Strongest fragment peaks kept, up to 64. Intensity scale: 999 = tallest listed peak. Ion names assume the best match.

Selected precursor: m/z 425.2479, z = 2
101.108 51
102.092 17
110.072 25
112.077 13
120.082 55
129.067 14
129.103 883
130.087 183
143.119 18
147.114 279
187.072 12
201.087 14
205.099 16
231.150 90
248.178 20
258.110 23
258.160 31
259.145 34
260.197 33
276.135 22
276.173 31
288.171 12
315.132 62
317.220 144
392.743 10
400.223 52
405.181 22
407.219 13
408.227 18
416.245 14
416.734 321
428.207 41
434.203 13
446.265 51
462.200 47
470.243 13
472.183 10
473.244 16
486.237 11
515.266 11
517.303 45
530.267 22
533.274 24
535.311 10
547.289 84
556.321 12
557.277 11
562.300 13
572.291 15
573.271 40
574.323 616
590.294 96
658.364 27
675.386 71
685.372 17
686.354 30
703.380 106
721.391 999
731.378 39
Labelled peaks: y1 147.114, y2 260.197, y3 317.220, y4 446.265, y5 517.303, y6 574.323, y7 721.391, b2 276.173, b5 533.274, b6 590.294, b7 703.380, y1-H2O 129.103, y1-NH3 130.087, b2-H2O 258.160, b2-NH3 259.145, b5-H2O 515.266, b6-H2O 572.291, b6-NH3 573.271, b7-H2O 685.372, b7-NH3 686.354, a1 101.108, a2 248.178, a6 562.300, a7 675.386, prec-H2O(2+) 416.245, prec-NH3(2+) 416.734, GA internal 129.067, EG internal 187.072, AE internal 201.087, FG internal 205.099, GAE internal 258.110, FGA internal 276.135, GAEG internal 315.132, FGAE internal 405.181, immonium F 120.082
Match: KFGAEGIK, 0.99
Modified residues: none
Mass error: +6.6 ppm
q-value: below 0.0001

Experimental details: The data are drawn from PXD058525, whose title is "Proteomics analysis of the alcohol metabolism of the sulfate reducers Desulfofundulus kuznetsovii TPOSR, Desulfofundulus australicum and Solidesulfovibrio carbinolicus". Proteins were cut into peptides with trypsin. Instrument: Orbitrap Exploris 480; fragmentation: HCD.